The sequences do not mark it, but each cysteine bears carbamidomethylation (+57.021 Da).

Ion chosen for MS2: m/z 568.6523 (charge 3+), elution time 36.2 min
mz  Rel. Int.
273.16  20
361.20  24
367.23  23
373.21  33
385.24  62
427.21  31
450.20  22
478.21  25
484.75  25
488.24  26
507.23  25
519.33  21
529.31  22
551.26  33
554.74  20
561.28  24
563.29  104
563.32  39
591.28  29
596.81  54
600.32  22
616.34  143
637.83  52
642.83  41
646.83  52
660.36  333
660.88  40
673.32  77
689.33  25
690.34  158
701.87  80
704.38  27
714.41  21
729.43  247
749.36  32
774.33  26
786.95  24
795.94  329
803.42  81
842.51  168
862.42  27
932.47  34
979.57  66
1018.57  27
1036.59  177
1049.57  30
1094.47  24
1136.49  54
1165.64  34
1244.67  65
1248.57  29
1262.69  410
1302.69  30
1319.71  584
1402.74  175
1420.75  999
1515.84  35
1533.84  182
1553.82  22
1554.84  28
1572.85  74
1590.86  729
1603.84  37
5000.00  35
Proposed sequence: LGITGPEGHLLSRPEK [high, 99%]
Cleavages seen: 13 of 15 | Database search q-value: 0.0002 | Stretches of unproven order: P14-K16
Peak identities:
* 367.23 = b4-H2O
* 373.21 = y3
* 385.24 = b4
* 529.31 = y4
* 616.34 = y5
* 660.36 = y12++
* 701.87 = y13-H2O++
* 729.43 = y6
* 795.94 = y15++
* 842.51 = y7
* 979.57 = y8
* 1036.59 = y9
* 1165.64 = y10
* 1244.67 = y11-H2O
* 1262.69 = y11
* 1302.69 = y12-NH3
* 1319.71 = y12
* 1402.74 = y13-H2O
* 1420.75 = y13
* 1515.84 = y14-H2O
* 1533.84 = y14
* 1572.85 = y15-H2O
* 1590.86 = y15

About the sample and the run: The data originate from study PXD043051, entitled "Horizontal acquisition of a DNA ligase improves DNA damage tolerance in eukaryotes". The sample comes from Adineta vaga. Sample conditions: material: whole animal soluble protein extract. The digesting enzyme was trypsin. Measured on timsTOF Pro.